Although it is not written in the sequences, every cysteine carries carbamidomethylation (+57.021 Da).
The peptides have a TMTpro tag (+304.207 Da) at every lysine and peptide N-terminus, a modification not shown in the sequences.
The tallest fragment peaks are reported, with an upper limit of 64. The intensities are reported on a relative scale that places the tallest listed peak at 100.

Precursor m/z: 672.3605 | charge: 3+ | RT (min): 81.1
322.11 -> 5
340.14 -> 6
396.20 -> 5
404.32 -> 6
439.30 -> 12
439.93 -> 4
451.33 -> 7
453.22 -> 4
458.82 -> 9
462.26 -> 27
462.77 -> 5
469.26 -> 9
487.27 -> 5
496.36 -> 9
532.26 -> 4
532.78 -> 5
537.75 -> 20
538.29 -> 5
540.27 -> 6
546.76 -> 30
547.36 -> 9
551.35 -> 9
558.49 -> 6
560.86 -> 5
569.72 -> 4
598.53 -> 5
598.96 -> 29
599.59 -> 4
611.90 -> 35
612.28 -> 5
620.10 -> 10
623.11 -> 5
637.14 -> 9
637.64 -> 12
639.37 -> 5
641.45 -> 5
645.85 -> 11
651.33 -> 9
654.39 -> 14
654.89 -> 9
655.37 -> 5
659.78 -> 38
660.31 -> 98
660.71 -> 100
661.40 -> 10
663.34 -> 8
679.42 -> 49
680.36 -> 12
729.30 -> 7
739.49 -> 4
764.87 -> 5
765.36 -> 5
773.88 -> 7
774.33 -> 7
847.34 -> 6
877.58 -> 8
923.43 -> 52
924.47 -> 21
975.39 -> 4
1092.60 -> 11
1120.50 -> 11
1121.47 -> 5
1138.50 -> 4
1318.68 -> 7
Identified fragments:
  322.11 y2
  469.26 y3
  540.27 y4
  923.43 y8
  462.26 y8^2+
  1138.50 y11
  569.72 y11^2+
  620.10 y12^2+
  404.32 b1
  551.35 b2
  679.42 b3
  877.58 b5
  439.30 b5^2+
  496.36 b7^2+
  1092.60 b8
  546.76 b8^2+
  773.88 b13^2+
  451.33 y3-H2O
  453.22 y8-H2O^2+
  532.26 y10-H2O^2+
  560.86 y11-H2O^2+
  1318.68 y13-H2O
  537.75 b8-H2O^2+
  764.87 b13-H2O^2+
  651.33 a3
  660.31 y13-H2O^2+ or y13-NH3^2+
  680.36 b3 M+1
  924.47 y8 M+1
What it could be:
  VFQPTGGTPNTAAFFR (99%)
Theoretical neutral mass: 2014.0597 Da | Error: -0.0 ppm | Matched intensity: 52% | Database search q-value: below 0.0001 | Measured neutral mass: 2014.060 Da | Order not fixed by the main ion series: P9-A12, F15-R16

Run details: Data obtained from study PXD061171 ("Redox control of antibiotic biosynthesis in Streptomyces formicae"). The sample material stems from Streptomyces formicae. Experimental condition: material: whole-cell biomass; medium: SFM agar; time: 5 days growth. Digestion was done with trypsin. Instrument: Orbitrap Eclipse; fragmentation: CID. Expect fragment mass errors of up to 0.5 m/z.